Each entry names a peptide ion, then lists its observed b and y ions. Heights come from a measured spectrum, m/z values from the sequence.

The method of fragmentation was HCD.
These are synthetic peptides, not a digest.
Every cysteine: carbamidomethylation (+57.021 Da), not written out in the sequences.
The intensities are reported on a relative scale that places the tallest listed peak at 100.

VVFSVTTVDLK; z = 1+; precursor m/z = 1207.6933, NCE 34
[147.113, 14] = y1
[199.144, 74] = b2
[260.197, 55] = y2
[346.213, 53] = b3
[375.224, 59] = y3
[433.245, 100] = b4
[474.292, 52] = y4
[532.313, 30] = b5
[575.340, 68] = y5
[633.361, 23] = b6
[676.388, 97] = y6
[775.456, 23] = y7
[862.488, 27] = y8
[1009.556, 32] = y9

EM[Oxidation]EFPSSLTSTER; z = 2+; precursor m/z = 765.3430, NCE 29
[175.119, 5] = y1
[277.085, 10] = b2
[304.162, 4] = y2
[406.128, 10] = b3
[489.249, 8] = y9^2+
[492.241, 4] = y4
[553.196, 2] = b4
[562.783, 3] = y10^2+
[593.289, 7] = y5
[706.373, 4] = y6
[793.405, 6] = y7
[880.437, 8] = y8
[977.490, 100] = y9
[1124.558, 12] = y10
[1253.601, 11] = y11

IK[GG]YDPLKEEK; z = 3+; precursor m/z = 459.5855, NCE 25
[147.113, 4] = y1
[267.150, 2] = y4^2+
[276.155, 8] = y2
[356.229, 9] = b2
[372.219, 100] = y6^2+
[405.198, 4] = y3
[511.264, 19] = y8^2+
[519.293, 2] = b3
[533.293, 14] = y4
[551.301, 9] = b8^2+
[615.822, 3] = b9^2+
[632.333, 25] = y9^2+
[634.320, 42] = b4
[646.377, 6] = y5
[731.372, 5] = b5
[743.430, 9] = y6
[844.456, 6] = b6
[858.457, 2] = y7
[1021.520, 3] = y8

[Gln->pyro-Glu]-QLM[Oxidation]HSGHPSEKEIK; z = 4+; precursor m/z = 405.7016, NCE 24
[147.113, 18] = y1
[225.123, 5] = b2
[259.171, 8] = y4^2+
[260.197, 29] = y2
[277.492, 19] = y7^3+
[323.178, 4] = y8^3+
[342.186, 4] = y9^3+
[367.208, 3] = y6^2+
[371.196, 15] = y10^3+
[372.159, 14] = b3
[389.239, 11] = y3
[395.669, 37] = b7^2+
[415.735, 100] = y7^2+
[416.883, 52] = y11^3+
[454.203, 23] = b12^3+
[465.894, 38] = y12^3+
[484.264, 3] = y8^2+
[487.711, 8] = b9^2+
[491.898, 10] = b13^3+
[503.589, 2] = y13^3+
[509.218, 4] = b4
[512.775, 3] = y9^2+
[517.334, 5] = y4
[552.232, 19] = b10^2+
[556.291, 4] = y10^2+
[596.250, 3] = b5
[616.280, 9] = b11^2+
[646.377, 2] = y5
[653.271, 6] = b6
[680.801, 3] = b12^2+
[733.409, 6] = y6
[790.330, 7] = b7
[830.462, 2] = y7

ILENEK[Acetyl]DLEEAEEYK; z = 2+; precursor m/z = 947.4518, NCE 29
[147.113, 21] = y1
[227.175, 88] = b2
[310.176, 50] = y2
[356.218, 30] = b3
[439.219, 29] = y3
[470.261, 8] = b4
[568.261, 42] = y4
[599.304, 9] = b5
[639.298, 60] = y5
[768.341, 45] = y6
[884.436, 8] = b7
[897.384, 63] = y7
[1010.468, 46] = y8
[1125.495, 100] = y9
[1295.600, 66] = y10
[1424.643, 22] = y11
[1538.686, 29] = y12
[1667.728, 8] = y13

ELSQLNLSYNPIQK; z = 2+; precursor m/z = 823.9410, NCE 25
[147.113, 14] = y1
[243.134, 14] = b2
[275.171, 15] = y2
[330.166, 5] = b3
[388.255, 3] = y3
[458.225, 15] = b4
[485.308, 64] = y4
[571.309, 18] = b5
[595.332, 3] = y10^2+
[599.351, 25] = y5
[659.362, 5] = y11^2+
[685.352, 9] = b6
[702.878, 14] = y12^2+
[762.414, 33] = y6
[798.436, 14] = b7
[849.446, 100] = y7
[885.468, 3] = b8
[962.531, 43] = y8
[1048.531, 2] = b9
[1076.573, 97] = y9
[1162.574, 7] = b10
[1189.658, 46] = y10
[1317.716, 8] = y11
[1372.711, 2] = b12
[1404.748, 15] = y12
[1500.769, 2] = b13

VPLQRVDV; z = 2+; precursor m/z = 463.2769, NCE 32
[118.086, 2] = y1
[197.128, 7] = b2
[233.113, 3] = y2
[297.690, 3] = b5^2+
[404.737, 2] = b7^2+
[413.743, 100] = y7^2+
[488.283, 6] = y4
[594.372, 2] = b5
[616.341, 54] = y5
[729.425, 71] = y6
[808.468, 2] = b7
[826.478, 47] = y7

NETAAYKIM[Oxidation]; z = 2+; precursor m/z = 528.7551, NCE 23
[166.053, 8] = y1
[244.093, 78] = b2
[279.137, 4] = y2
[345.140, 20] = b3
[356.689, 2] = y6^2+
[407.232, 14] = y3
[416.178, 8] = b4
[471.734, 3] = y8^2+
[487.215, 8] = b5
[570.296, 34] = y4
[641.333, 54] = y5
[650.278, 3] = b6
[712.370, 62] = y6
[778.373, 1] = b7
[813.417, 100] = y7
[891.457, 4] = b8

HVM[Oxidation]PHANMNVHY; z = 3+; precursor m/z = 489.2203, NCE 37
[182.081, 31] = y1
[237.135, 49] = b2
[309.644, 25] = b5^2+
[319.140, 76] = y2
[345.163, 17] = b6^2+
[384.170, 16] = b3
[402.185, 100] = b7^2+
[418.208, 6] = y3
[467.705, 36] = b8^2+
[493.219, 26] = y8^2+
[524.726, 56] = b9^2+
[532.251, 6] = y4
[541.745, 7] = y9^2+
[574.260, 3] = b10^2+
[618.282, 10] = b5
[663.292, 6] = y5
[689.319, 6] = b6
[777.335, 10] = y6
[803.362, 7] = b7
[848.372, 19] = y7
[985.431, 10] = y8
[1048.445, 6] = b9

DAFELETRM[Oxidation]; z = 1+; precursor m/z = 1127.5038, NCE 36
[166.053, 7] = y1
[187.071, 9] = b2
[322.154, 4] = y2
[334.140, 53] = b3
[423.202, 37] = y3
[463.182, 100] = b4
[552.245, 2] = y4
[576.266, 46] = b5
[665.329, 14] = y5
[705.309, 26] = b6
[806.357, 16] = b7
[962.458, 40] = b8
[1012.477, 21] = y8

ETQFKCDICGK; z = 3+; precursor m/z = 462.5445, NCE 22
[147.113, 2] = y1
[204.134, 5] = y2
[231.098, 2] = b2
[239.128, 2] = y4^2+
[296.642, 1] = y5^2+
[364.165, 34] = y3
[376.657, 10] = y6^2+
[440.704, 68] = y7^2+
[477.249, 16] = y4
[506.225, 1] = b4
[514.239, 100] = y8^2+
[578.268, 28] = y9^2+
[592.276, 16] = y5
[628.792, 8] = y10^2+
[752.307, 12] = y6

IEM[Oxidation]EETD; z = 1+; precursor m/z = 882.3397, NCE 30
[134.045, 6] = y1
[235.092, 17] = y2
[243.134, 46] = b2
[364.135, 9] = y3
[390.169, 100] = b3
[519.212, 81] = b4
[640.213, 29] = y5
[648.255, 51] = b5
[749.302, 15] = b6

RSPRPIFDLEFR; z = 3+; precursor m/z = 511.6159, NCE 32
[175.119, 19] = y1
[244.140, 4] = b2
[249.151, 22] = b4^2+
[322.187, 71] = y2
[427.753, 1] = b7^2+
[451.230, 4] = y3
[485.267, 82] = b8^2+
[497.294, 4] = b4
[518.777, 3] = y8^2+
[541.809, 15] = b9^2+
[564.314, 38] = y4
[606.330, 100] = b10^2+
[645.354, 13] = y10^2+
[679.341, 15] = y5
[679.864, 12] = b11^2+
[688.870, 21] = y11^2+
[826.409, 19] = y6
[939.493, 3] = y7
[1036.546, 12] = y8